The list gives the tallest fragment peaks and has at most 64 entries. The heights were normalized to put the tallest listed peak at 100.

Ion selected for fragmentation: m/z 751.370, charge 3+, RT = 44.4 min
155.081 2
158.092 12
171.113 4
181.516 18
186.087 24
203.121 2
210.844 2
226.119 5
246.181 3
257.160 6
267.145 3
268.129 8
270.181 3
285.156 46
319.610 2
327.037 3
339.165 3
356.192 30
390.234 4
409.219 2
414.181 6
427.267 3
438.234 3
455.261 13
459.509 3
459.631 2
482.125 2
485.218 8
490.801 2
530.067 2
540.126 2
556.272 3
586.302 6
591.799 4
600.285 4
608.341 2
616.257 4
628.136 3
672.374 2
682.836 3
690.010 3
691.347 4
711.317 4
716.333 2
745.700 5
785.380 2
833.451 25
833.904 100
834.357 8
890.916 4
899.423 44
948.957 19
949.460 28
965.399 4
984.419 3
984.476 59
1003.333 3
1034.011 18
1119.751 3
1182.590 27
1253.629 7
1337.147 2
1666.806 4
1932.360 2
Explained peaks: y2+ +VK 246.181, y4+ +SG 390.234, y6+ +AF 608.341, y8+ +PQ 833.451, y11+ +PHD 1182.590, y11++ 591.799, y12+ +A 1253.629, y13++ +Q 691.347, y15++ +GM 785.380, y16+ +P 1666.806, y16++ 833.904, y17++ +M 899.423, y18++ +V 948.957, y19++ +A 984.476, y20++ +V 1034.011, b2+ +NA 186.087, b3+ +V 285.156, b4+ +A 356.192, b5+ +V 455.261, b6+ +M 586.302, y13-NH3++ 682.836, y17-NH3++ 890.916, b3-H2O+ 267.145, b3-NH3+ 268.129, b4-NH3+ 339.165, b5-NH3+ 438.234, a2+ 158.092, a3+ 257.160, a5+ 427.267, prec-NH3+++ 745.700, internal PG 155.081, internal AV 171.113, internal PQ 226.119, internal VAV 270.181, internal PGMQ 414.181, internal PGMQA 485.218, y18++ isotope 949.460
Matches:
* NAVAVMPGMQAPHDPQAFSGVK (confidence 99%)
Mods: none
Calculated mass: 2251.0878 Da
Bond coverage: 13 of 21
Protein: Uncharacterized protein (CHLRE_09g395769v5, A0A2K3DEL0)
Protein positions: 2887-2908
Neutral mass: 2251.088 Da

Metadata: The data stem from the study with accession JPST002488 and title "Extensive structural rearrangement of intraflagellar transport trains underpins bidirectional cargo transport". The sample comes from Chlamydomonas reinhardtii. Conditions of this sample: strain: CC-4422 (dhc1b-3, mt+); genotype: dhc1b-3 temperature-sensitive dynein-2 heavy chain mutant; material: cilia; treatment: 34 °C for 10 hours, in situ DSSO cross-linking; medium: Tris-acetate-phosphate (TAP); extract: DSSO cross-linked peptides, size exclusion chromatography fraction; fraction: SEC C4. Proteolytic enzyme: trypsin. Source instrument: Orbitrap Eclipse.